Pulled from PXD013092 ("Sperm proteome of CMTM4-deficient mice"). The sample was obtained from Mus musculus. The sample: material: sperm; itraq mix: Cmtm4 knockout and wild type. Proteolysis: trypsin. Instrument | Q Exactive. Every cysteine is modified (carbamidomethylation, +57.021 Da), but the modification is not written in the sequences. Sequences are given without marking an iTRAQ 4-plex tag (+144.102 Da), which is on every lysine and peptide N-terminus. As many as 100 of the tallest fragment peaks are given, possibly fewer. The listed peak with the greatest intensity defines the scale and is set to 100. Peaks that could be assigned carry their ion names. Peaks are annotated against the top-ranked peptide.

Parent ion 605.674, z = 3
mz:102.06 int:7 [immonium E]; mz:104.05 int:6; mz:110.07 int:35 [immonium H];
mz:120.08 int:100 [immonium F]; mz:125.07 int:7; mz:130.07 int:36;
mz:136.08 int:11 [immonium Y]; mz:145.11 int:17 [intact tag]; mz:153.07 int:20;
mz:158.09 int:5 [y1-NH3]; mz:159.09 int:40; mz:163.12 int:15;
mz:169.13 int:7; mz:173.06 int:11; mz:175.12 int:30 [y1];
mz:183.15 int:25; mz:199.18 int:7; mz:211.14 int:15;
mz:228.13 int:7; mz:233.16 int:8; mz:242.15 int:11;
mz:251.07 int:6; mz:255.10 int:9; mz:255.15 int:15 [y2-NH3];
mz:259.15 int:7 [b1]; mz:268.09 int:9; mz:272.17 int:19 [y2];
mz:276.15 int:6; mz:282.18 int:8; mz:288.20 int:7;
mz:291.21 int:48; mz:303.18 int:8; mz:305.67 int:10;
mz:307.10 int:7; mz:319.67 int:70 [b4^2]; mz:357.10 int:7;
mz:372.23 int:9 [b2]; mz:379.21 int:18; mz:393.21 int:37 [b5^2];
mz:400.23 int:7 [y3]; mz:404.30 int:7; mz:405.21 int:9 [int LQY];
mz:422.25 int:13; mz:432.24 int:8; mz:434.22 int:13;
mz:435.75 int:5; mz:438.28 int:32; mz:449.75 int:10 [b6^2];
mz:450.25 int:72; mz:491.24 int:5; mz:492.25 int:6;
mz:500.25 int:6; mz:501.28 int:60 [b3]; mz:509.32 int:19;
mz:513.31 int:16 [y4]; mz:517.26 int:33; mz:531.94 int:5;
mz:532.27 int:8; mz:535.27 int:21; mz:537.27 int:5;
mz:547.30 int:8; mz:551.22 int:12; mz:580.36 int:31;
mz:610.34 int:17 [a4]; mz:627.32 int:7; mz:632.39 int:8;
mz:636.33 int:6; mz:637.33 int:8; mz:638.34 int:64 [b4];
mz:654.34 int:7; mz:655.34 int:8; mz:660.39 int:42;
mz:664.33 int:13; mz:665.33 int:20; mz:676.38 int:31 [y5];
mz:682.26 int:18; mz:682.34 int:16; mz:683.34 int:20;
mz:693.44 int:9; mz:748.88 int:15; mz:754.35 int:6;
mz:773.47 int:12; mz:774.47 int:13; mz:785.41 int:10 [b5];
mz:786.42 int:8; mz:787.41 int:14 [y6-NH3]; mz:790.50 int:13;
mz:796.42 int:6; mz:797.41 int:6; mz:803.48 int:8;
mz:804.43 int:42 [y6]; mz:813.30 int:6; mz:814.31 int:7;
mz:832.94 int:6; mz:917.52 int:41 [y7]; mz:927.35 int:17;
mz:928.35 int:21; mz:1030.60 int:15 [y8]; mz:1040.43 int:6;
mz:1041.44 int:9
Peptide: NLEHFLLQYLQPR - 0.99
Theoretical neutral mass: 1813.9961 Da | Share of listed intensity explained: 41% | Backbone bonds with an ion: 12 of 12 | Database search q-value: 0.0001 | Species: Mus musculus | Precursor neutral mass: 1814.000 Da | Order not fixed by the main ion series: none